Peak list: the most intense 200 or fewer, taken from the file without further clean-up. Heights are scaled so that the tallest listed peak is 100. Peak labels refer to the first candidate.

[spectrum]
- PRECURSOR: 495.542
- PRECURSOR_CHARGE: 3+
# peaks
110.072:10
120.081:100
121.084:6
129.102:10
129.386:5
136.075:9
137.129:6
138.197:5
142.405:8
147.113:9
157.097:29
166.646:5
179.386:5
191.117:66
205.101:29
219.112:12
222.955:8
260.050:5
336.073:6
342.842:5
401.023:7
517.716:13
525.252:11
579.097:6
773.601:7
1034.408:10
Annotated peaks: 110.072 (imm(H)), 120.081 (imm(F)), 121.084 (imm(F) M+1), 129.102 (y1-H2O), 147.113 (y1), 191.117 (a2), 219.112 (b2), 517.716 (y8 2+), 525.252 (y4), 1034.408 (y8)
First choice: AFTMPDC(+57.02)HAFC(+57.02)K (prob. 90%)
Modified residues: carbamidomethylation on C7 and carbamidomethylation on C11; Explained intensity: 63%; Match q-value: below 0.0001

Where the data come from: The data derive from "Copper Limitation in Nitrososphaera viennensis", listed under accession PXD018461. The sample derives from Nitrososphaera viennensis EN76. The sample: strain: EN76; material: cells; treatment: copper limitation (TETA chelator); time: 13 days; extract: TRIzol protein extract. The digestion used trypsin. Instrument | Q Exactive Plus. Fragment m/z values are singly charged equivalents where a charge could be assigned, and as recorded otherwise.